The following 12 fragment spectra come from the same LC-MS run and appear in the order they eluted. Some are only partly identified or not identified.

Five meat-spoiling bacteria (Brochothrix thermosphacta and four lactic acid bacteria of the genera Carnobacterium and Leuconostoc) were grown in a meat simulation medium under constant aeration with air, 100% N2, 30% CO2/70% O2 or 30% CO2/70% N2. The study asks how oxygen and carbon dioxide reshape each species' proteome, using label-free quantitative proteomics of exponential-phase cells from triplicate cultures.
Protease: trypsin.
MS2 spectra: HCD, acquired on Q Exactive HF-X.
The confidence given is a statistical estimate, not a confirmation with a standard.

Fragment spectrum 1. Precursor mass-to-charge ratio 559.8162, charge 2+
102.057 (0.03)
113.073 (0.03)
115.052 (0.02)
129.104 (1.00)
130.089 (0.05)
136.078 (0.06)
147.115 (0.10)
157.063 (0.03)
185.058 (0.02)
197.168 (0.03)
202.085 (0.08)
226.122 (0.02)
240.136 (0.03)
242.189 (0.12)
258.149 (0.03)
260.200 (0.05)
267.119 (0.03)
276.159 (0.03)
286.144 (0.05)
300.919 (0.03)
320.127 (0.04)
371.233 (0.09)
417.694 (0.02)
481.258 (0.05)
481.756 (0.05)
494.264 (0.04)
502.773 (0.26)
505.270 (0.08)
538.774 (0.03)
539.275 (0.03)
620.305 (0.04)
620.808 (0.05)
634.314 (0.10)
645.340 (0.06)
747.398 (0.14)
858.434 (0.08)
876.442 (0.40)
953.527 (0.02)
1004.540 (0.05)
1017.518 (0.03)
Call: IKEIETQEK selected as M+1 (99%)
Species: Carnobacterium maltaromaticum
Residues whose order the peaks leave open: T6-Q7
Fragment matches: 129.104 (y1-H2O), 876.442 (y7), 502.773 (y8²⁺), 747.398 (y6), 242.189 (b2), 147.115 (y1), 634.314 (y5), 371.233 (b3), 505.270 (y4), 858.434 (y7-H2O), 1004.540 (y8), 130.089 (y1-NH3), 494.264 (y8-NH3²⁺), 258.149 (y2-H2O), 276.159 (y2), 102.057 (immonium E)

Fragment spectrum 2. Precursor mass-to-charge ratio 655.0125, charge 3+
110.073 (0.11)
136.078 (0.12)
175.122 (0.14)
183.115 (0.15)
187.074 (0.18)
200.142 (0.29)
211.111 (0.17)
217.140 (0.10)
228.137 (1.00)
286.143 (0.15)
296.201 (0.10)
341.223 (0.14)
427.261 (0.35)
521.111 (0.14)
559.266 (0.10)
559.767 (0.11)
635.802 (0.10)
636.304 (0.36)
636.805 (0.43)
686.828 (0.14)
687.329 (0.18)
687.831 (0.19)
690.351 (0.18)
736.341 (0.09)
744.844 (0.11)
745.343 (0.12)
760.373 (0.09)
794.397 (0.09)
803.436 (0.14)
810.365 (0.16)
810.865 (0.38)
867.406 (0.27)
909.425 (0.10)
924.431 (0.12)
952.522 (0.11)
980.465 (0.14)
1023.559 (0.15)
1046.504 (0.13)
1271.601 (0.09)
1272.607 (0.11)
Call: RVPEYDTANLLNEATQK selected as M+1 (60%)
Fragment matches: 690.351 (y6), 803.436 (y7), 1046.504 (b9), 136.078 (immonium Y), 559.266 (y5-NH3), 760.373 (b6)

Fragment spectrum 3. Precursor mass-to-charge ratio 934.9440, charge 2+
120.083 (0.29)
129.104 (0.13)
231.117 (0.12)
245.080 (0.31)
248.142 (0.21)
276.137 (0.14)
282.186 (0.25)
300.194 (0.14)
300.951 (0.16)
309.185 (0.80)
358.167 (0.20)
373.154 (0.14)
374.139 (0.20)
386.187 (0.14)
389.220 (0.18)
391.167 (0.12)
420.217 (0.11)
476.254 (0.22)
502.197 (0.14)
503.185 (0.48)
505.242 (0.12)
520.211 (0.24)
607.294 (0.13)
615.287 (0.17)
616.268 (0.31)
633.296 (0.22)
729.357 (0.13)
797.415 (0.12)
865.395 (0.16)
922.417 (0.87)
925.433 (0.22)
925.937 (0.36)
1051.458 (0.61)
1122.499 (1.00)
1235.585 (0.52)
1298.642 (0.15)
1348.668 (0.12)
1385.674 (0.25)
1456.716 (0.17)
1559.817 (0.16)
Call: QFDELLAEGGSNMSGGQK selected as M+1 (99%)
Species: Carnobacterium maltaromaticum
Residues whose order the peaks leave open: Q1-F2, G10-N12, G15-K18
Fragment matches: 1122.499 (y12), 922.417 (y10), 1051.458 (y11), 1235.585 (y13), 503.185 (b4-NH3), 925.937 (parent-NH3²⁺), 616.268 (b5-NH3), 245.080 (int. DE), 120.083 (immonium F), 520.211 (b4), 476.254 (y5), 925.433 (parent-H2O²⁺), 633.296 (b5), 248.142 (a2), 374.139 (b3-NH3), 358.167 (int. DEL), 389.220 (y4), 615.287 (b5-H2O), 865.395 (y9), 373.154 (b3-H2O), 502.197 (b4-H2O), 276.137 (b2), 729.357 (b6-NH3), 607.294 (y6), 129.104 (y1-H2O), 1348.668 (y14), 391.167 (b3)

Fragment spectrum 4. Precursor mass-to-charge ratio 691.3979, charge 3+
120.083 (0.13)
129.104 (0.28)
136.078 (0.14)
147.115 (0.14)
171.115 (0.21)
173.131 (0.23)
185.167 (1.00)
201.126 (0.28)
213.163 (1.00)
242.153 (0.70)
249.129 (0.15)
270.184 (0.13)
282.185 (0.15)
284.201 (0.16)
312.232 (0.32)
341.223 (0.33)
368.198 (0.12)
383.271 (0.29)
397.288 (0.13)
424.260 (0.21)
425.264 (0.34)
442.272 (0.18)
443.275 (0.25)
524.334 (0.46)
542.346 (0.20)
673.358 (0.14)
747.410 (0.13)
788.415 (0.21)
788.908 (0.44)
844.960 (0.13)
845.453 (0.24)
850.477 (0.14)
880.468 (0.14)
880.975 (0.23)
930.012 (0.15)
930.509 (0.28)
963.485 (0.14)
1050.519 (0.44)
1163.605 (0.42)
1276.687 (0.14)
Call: IVVALGGNAILSTDASDKAQK selected as M+1 (98%)
Species: Carnobacterium maltaromaticum
Residues whose order the peaks leave open: I1-V2, G6-A9, T13-D14, A15-Q20
Fragment matches: 213.163 (b2), 185.167 (a2), 242.153 (int. ALG), 1050.519 (y10), 1163.605 (y11), 341.223 (int. VALG), 312.232 (b3), 383.271 (b4), 129.104 (y1-H2O), 201.126 (int. LS), 930.509 (y19²⁺+i), 173.131 (int. LS-CO), 880.975 (y18²⁺+i), 788.415 (y16²⁺), 171.115 (int. VA), 284.201 (int. VAL), 930.012 (y19²⁺), 147.115 (y1), 880.468 (y18²⁺), 963.485 (y9), 1276.687 (y12), 844.960 (y17²⁺), 747.410 (y7), 270.184 (int. VVA)

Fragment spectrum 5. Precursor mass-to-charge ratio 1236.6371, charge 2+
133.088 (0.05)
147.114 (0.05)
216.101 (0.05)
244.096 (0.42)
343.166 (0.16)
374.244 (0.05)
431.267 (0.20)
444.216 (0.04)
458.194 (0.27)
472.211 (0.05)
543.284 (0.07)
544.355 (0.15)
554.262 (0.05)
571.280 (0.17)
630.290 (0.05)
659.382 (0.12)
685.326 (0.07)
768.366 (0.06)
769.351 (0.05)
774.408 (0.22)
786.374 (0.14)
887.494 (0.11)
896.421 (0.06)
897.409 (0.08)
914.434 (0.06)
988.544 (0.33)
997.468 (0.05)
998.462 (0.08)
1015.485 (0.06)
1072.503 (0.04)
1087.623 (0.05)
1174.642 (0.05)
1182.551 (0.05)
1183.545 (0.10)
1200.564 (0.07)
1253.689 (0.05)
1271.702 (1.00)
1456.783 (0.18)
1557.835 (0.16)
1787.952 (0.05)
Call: DQVDLNTQTGQPSVTIDDLGNLK selected as M+1 (99%)
Species: Carnobacterium maltaromaticum
Residues whose order the peaks leave open: D1-Q2, N21-L22
Fragment matches: 1271.702 (y12), 244.096 (b2), 988.544 (y9), 458.194 (b4), 774.408 (y7), 431.267 (y4), 1456.783 (y14), 571.280 (b5), 1557.835 (y15), 343.166 (b3), 544.355 (y5), 786.374 (b7), 659.382 (y6), 887.494 (y8), 1183.545 (b11-NH3), 998.462 (b9-NH3), 897.409 (b8-NH3), 543.284 (a5), 1200.564 (b11), 685.326 (b6), 1015.485 (b9), 768.366 (b7-H2O), 914.434 (b8), 896.421 (b8-H2O), 769.351 (b7-NH3), 1087.623 (y10), 216.101 (a2), 997.468 (b9-H2O), 1253.689 (y12-H2O), 1182.551 (b11-H2O), 147.114 (y1), 374.244 (y3), 1174.642 (y11), 444.216 (int. DLNT), 1072.503 (b10)

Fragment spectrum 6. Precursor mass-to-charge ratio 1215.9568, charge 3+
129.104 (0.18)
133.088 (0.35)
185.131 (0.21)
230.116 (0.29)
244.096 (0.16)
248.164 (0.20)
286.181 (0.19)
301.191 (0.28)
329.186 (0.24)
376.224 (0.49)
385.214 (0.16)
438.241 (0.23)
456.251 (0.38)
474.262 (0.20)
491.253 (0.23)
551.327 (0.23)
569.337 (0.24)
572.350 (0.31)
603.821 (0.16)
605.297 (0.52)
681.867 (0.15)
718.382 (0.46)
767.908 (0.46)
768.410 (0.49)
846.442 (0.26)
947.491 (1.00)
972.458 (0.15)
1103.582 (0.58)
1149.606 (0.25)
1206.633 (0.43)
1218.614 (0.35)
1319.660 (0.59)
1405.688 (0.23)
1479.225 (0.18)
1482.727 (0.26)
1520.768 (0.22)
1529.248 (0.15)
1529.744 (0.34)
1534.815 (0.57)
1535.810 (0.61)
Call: LATSTITFSDGAN[Deamidated]KLEVGLDQYTDGVTQLNDGATK selected as M+1 (70%); alternatively LATSTITFSDGANKLEVGLDQ[Deamidated]YTDGVTQLNDGATK selected as M+1 (15%); alternatively LATSTITFSDGANKLEVGLDQYTDGVTQLNDGATK selected as M+2 (5%)
Species: Carnobacterium maltaromaticum
Fragment matches (first sequence): 947.491 (y9), 1319.660 (y13), 1103.582 (y11), 605.297 (y6), 376.224 (y4), 718.382 (y7), 456.251 (b5-H2O), 1218.614 (y12), 1529.744 (y29²⁺), 230.116 (int. TQ), 301.191 (y3-H2O), 1482.727 (y14), 846.442 (y8), 329.186 (int. VTQ), 569.337 (b6-H2O), 491.253 (y5), 1405.688 (y27²⁺), 1520.768 (b29²⁺), 185.131 (b2), 248.164 (y2), 474.262 (b5), 286.181 (b3), 129.104 (y1-H2O), 1479.225 (y28²⁺), 244.096 (int. DQ), 385.214 (int. VGLD)

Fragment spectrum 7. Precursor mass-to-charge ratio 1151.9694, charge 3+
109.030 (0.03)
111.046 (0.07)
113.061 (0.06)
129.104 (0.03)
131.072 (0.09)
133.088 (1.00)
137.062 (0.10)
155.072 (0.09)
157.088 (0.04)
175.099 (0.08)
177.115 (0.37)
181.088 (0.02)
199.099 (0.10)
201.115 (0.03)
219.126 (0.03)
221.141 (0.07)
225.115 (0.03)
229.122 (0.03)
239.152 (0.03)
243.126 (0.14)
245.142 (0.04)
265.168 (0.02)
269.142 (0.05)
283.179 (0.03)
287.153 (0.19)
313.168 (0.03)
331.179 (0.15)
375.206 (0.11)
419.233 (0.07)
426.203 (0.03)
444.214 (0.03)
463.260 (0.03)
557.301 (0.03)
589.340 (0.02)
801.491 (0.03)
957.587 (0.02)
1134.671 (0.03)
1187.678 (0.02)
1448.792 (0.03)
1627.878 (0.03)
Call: DLSQISEQQQQSVLKLPEDVTEGVVITNVQK selected as M+1 (90%)
Species: Carnobacterium maltaromaticum
Residues whose order the peaks leave open: D1-L2, S3-Q4, S6-L16, P17-V20, T21-E22, G23-V24, V25-I26, T27-K31
Fragment matches: 229.122 (b2), 1448.792 (y26²⁺), 1627.878 (y15), 444.214 (b4), 129.104 (y1-H2O), 557.301 (b5), 426.203 (b4-H2O), 801.491 (y7), 589.340 (y5), 1187.678 (y11), 957.587 (y9)

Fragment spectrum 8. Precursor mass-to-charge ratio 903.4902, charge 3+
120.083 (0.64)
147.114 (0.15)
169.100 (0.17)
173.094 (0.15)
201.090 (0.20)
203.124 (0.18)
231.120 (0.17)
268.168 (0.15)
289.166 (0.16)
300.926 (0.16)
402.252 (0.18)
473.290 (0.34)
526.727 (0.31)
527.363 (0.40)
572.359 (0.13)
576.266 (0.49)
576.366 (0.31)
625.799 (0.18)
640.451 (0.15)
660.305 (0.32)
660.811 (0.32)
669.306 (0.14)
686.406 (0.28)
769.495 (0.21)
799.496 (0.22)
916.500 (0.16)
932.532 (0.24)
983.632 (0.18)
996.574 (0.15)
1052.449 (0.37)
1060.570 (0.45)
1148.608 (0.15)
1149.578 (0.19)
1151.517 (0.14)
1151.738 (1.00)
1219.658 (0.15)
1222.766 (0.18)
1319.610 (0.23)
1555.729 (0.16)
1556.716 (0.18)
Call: RPEM[Oxidation]TYEEVVSFAPATIELPLAVK selected as M+2 (90%)
Species: Carnobacterium maltaromaticum
Residues whose order the peaks leave open: R1-E8, P14-A15, T16-I17, P20-V23
Fragment matches: 1151.738 (y11), 120.083 (immonium F), 576.266 (b9²⁺), 527.363 (y5), 1052.449 (b8), 660.811 (b11-NH3²⁺), 660.305 (b11-H2O²⁺), 576.366 (y11²⁺), 526.727 (b8²⁺), 1319.610 (b11-H2O), 769.495 (y7), 1222.766 (y12), 983.632 (y9), 625.799 (b10²⁺), 169.100 (int. AP), 1555.729 (b13), 173.094 (int. AT), 147.114 (y1), 640.451 (y6), 1151.517 (b9), 669.306 (b11²⁺)

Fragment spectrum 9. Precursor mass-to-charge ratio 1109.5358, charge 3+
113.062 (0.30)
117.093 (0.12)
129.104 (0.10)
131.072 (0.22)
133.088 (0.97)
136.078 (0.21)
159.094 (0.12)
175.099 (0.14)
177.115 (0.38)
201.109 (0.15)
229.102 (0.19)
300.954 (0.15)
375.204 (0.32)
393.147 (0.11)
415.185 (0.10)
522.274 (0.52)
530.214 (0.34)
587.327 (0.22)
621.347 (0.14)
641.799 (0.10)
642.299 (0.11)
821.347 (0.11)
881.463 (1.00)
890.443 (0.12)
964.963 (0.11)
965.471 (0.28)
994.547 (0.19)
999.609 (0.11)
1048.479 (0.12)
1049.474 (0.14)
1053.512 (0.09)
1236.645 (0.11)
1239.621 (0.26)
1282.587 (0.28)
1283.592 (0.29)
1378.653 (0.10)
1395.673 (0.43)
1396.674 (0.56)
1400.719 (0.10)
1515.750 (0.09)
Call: EIHGPNELYNDIPMWDYQNLPYVFGGNK selected as M+3 (40%); alternatively EIHGPNELYNDIPMWDYQN[Deamidated]LPYVFGGNK selected as M+2 (35%); alternatively EIHGPNELYNDIPMWDYQ[Deamidated]NLPYVFGGNK selected as M+2 (10%)
Species: Carnobacterium maltaromaticum
Fragment matches (first sequence): 881.463 (y8), 1396.674 (b12+i), 522.274 (y5), 1395.673 (b12), 530.214 (int. PMWD), 375.204 (y4), 1283.592 (b11+i), 1282.587 (b11), 965.471 (y16²⁺+i), 136.078 (immonium Y), 994.547 (y9), 229.102 (int. PM), 201.109 (int. PM-CO), 621.347 (y6), 159.094 (immonium W), 890.443 (b8), 1236.645 (y11), 964.963 (y16²⁺), 393.147 (int. YND), 642.299 (b11²⁺+i), 129.104 (y1-H2O), 1378.653 (b12-NH3), 641.799 (b11²⁺), 415.185 (int. PMW), 1053.512 (b9)

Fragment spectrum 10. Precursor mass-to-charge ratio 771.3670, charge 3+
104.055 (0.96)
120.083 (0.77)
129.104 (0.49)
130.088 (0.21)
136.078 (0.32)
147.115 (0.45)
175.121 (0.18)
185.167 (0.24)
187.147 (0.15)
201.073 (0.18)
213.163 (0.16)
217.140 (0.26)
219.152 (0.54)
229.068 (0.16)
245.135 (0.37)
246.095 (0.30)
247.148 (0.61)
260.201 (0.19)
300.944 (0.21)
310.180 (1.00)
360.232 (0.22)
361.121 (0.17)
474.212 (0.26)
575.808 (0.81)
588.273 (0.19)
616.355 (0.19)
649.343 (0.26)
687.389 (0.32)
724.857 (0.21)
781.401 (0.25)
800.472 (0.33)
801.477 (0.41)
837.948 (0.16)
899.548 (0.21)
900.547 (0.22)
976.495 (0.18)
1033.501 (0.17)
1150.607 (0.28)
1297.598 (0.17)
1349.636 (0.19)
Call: MNDM[Oxidation]ELIVDEFEKLYDYK selected as M+1 (99%)
Species: Carnobacterium maltaromaticum
Residues whose order the peaks leave open: M1-N2, M4-E5, D9-L14, Y15-D16
Fragment matches: 310.180 (y2), 104.055 (immonium M), 120.083 (immonium F), 129.104 (y1-H2O), 147.115 (y1), 136.078 (immonium Y), 246.095 (b2), 781.401 (y12²⁺), 185.167 (int. IV-CO), 130.088 (y1-NH3), 724.857 (y11²⁺), 588.273 (y4), 1349.636 (y10), 1033.501 (y16²⁺), 361.121 (b3), 213.163 (int. IV), 837.948 (y13²⁺), 229.068 (b2-NH3)

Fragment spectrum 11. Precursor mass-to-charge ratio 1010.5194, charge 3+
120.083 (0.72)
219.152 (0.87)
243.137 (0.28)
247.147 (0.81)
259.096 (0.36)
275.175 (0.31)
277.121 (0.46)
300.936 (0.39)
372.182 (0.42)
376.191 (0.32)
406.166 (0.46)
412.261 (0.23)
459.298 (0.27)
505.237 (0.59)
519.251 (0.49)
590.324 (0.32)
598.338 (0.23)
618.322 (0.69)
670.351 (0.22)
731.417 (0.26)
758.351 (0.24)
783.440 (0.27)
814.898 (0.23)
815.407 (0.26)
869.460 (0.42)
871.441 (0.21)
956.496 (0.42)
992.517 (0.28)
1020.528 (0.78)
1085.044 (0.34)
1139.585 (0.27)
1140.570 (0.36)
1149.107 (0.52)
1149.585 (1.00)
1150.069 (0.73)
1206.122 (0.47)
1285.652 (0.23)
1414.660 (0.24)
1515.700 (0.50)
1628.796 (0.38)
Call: VFEELIEEGAGLILTC[Carbamidomethyl]DNGVSGHEAIQK selected as M+1 (99%)
Species: Carnobacterium maltaromaticum
Residues whose order the peaks leave open: V1-F2, G9-A10, G11-L12, C16-D17, N18-V20, S21-E24, A25-I26, Q27-K28
Fragment matches: 1149.585 (y22²⁺), 219.152 (a2), 247.147 (b2), 1020.528 (y20²⁺), 120.083 (immonium F), 618.322 (b5), 505.237 (b4), 1515.700 (y14), 519.251 (int. FEEL), 1206.122 (y23²⁺), 277.121 (int. FE), 406.166 (int. FEE), 372.182 (int. EEL), 956.496 (y18²⁺), 869.460 (y8), 1628.796 (y15), 259.096 (int. EE), 1140.570 (y22-H2O²⁺), 1085.044 (y21²⁺), 590.324 (a5), 376.191 (b3), 275.175 (y2), 243.137 (int. EL), 459.298 (y4), 1139.585 (y11), 731.417 (b6), 758.351 (y14²⁺), 1414.660 (y13), 814.898 (y15²⁺), 871.441 (y16²⁺)

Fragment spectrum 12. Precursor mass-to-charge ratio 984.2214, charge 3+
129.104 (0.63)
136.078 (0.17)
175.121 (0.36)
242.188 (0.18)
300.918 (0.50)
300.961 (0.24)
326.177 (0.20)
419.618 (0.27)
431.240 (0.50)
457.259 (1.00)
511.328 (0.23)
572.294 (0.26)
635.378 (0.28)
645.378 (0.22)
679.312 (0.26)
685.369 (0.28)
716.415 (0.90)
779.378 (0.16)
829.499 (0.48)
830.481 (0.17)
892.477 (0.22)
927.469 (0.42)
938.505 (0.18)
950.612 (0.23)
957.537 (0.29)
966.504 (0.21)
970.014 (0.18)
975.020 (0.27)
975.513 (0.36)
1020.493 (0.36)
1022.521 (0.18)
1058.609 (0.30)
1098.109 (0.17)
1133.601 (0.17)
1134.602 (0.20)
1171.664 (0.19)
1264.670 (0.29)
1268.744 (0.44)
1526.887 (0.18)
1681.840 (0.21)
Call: KIPAYGFIGQVLDYDPLTQIATIQQR selected as M+2 (90%)
Species: Carnobacterium maltaromaticum
Residues whose order the peaks leave open: K1-I2, P3-D15, P16-L17, T18-Q19, T22-I23
Fragment matches: 716.415 (y6), 431.240 (y3), 829.499 (y7), 1268.744 (y11), 175.121 (y1), 1058.609 (y9), 635.378 (b12-H2O²⁺), 645.378 (y5), 326.177 (int. DPL), 242.188 (b2), 136.078 (immonium Y)